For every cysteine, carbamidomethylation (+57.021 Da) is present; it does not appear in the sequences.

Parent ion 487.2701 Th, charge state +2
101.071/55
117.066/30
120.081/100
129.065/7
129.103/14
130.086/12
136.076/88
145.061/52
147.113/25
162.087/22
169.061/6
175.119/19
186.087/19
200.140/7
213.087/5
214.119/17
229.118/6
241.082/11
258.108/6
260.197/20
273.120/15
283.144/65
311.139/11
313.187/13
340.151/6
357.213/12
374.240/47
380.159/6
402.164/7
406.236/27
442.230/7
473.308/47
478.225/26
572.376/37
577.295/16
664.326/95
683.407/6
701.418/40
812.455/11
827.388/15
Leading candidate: SGQEVVNLK
Chance of being right: 99%
Chemical formula: C41H72N12O15 | Precursor mass error: +1.7 ppm | Explained intensity: 46% | Backbone bonds with an ion: 7 of 8
Peak annotations: 101.071 [imm Q]; 145.061 [b2]; 473.308 [y4]; 374.240 [y3]; 701.418 [y6]; 572.376 [y5]; 117.066 [a2]; 406.236 [y7-H2O^2]; 147.113 [y1]; 260.197 [y2]; 273.120 [b3]; 129.103 [y1-H2O]; 313.187 [int VVN]; 357.213 [y3-NH3]; 130.086 [y1-NH3]; 812.455 [y7-NH3]; 402.164 [b4]; 442.230 [int EVVN]; 683.407 [y6-H2O]

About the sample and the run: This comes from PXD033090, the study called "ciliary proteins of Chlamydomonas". The sample is from Chlamydomonas reinhardtii. Sample conditions: strain: 21gr (CC-1690, mt+); genotype: wild type; material: cilia. Peptides were generated by digestion with trypsin. Spectra were recorded on Q Exactive HF using HCD fragmentation.